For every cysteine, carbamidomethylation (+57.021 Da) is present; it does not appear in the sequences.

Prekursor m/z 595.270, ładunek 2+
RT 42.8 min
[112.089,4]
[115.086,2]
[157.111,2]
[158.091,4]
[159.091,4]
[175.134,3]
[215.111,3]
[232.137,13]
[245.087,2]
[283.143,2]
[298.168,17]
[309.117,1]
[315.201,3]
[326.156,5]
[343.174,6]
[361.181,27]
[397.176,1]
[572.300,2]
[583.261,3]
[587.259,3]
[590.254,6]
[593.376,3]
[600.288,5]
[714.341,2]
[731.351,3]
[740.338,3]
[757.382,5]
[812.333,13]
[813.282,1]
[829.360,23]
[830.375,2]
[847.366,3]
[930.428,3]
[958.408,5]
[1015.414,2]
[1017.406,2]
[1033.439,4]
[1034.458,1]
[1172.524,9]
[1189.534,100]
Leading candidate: RWQEGGDEGR - confident, 99%
Modifications: none; Chemical formula: C48H72N18O18; Calculated monoisotopic mass: 1188.5272 Da; Share of listed intensity explained: 77%; Bond coverage: 7 of 9; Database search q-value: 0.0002
Marked peaks:
ion	m/z
imm. R-17	112.089
y1-17	158.091
imm. W	159.091
y2-17	215.111
y2	232.137
b2-17	326.156
y3-18	343.174
y3	361.181
b4-17	583.261
y6	590.254
b4	600.288
b6	714.341
b7-17	812.333
b7	829.360
y8	847.366
b8	958.408
b9	1015.414
y9	1033.439
p	1189.534

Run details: The sample: organism: Hordeum vulgare; material: seed embryo; extract: phosphopeptide enrichment (HAMMOC). The proteins had been digested by trypsin. The mass spectrometer was TripleTOF 5600.